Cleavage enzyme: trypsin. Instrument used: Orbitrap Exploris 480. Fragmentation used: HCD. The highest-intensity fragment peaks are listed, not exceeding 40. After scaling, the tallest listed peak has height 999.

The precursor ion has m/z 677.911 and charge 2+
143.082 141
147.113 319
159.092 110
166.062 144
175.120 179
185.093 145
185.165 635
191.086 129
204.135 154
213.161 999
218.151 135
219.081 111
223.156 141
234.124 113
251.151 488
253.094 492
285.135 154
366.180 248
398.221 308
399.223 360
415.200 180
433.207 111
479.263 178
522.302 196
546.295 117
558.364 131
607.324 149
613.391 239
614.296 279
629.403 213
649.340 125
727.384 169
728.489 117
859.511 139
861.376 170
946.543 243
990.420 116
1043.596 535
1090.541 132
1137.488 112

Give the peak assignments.
b2 213.16, a2 185.17, y11 1043.60, y1 147.11, y10 946.54, y7 629.40, y11++ 522.30, int VPSM 415.20, y2 204.14, y9 859.51, y6 558.36

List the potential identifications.
1. VLVPSMVAGAIIGK (confidence 99%)

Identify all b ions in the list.
b2.